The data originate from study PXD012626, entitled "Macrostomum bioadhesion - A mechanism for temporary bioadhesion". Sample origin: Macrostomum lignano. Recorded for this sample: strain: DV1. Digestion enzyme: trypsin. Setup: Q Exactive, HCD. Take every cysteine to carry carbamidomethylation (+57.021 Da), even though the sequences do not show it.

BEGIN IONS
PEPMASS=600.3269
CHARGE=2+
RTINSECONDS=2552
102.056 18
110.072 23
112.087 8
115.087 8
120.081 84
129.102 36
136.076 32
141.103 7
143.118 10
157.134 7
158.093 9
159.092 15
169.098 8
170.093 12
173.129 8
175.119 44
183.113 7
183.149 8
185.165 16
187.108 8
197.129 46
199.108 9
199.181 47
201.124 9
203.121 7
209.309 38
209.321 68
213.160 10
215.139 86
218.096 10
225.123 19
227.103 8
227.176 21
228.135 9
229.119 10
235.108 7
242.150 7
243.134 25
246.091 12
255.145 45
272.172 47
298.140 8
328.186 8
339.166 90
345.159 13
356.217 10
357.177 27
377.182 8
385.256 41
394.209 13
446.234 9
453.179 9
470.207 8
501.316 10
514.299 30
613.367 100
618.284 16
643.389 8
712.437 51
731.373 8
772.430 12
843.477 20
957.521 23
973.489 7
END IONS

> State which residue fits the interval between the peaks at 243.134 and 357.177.
The gap amounts to 114.043; the matching residue is asparagine (N) at residue mass 114.043.

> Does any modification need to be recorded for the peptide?
No, none to report.

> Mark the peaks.
175.119: y1; 272.172: y2; 385.256: y3; 514.299: y4; 613.367: y5; 712.437: y6; 843.477: y7; 957.521: y8; 243.134: b2; 357.177: b3; 158.093: y1-NH3; 255.145: y2-NH3; 225.123: b2-H2O; 339.166: b3-H2O; 470.207: b4-H2O; 102.056: a1; 215.139: a2; 201.124: internal VE-CO; 218.096: internal NM-CO; 228.135: internal LN; 229.119: internal VE; 246.091: internal NM; 328.186: internal VVE; 345.159: internal NMV; 112.087: Imm-R-NH3

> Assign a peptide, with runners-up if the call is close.
- ELNMVVEIPR - high, 99%
Likely interfering peptide: LIELLGDGVDR, charge 2, m/z 600.33; its peaks: 227.176: b2; 356.217: b3; 446.234: y4; 618.284: y6; 731.373: y7; 973.489: y9